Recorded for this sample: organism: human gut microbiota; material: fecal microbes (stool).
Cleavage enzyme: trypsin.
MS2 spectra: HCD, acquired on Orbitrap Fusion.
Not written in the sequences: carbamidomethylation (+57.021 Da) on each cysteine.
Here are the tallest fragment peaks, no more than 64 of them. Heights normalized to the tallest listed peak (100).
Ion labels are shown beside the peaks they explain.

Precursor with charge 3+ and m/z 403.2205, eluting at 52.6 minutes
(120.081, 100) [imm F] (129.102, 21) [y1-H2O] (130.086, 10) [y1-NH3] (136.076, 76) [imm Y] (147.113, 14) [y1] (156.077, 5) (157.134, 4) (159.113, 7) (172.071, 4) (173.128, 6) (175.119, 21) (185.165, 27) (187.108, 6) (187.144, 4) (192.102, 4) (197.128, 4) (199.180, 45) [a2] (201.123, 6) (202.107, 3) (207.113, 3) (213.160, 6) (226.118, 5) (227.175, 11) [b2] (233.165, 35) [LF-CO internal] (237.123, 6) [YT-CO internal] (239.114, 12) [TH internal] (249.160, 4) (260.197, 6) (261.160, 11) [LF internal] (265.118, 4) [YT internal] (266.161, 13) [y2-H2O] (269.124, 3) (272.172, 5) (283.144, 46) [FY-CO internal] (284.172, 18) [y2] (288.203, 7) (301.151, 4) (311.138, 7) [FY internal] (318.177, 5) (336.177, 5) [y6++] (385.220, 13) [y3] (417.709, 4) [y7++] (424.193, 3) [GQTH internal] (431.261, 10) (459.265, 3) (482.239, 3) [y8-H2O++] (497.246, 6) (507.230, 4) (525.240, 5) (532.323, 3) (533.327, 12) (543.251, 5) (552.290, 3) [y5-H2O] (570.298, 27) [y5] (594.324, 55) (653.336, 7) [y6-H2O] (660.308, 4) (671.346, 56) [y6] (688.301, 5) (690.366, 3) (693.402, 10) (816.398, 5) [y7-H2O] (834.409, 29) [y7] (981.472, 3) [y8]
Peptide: ILFYTGQTHK
Confidence: 0.99
Mods: none
Chemical formula: C57H86N14O15
Theoretical neutral mass: 1206.6397 Da
Precursor error: -0.0 ppm
Intensity explained: 68%
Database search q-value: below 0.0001
Neutral mass: 1206.640 Da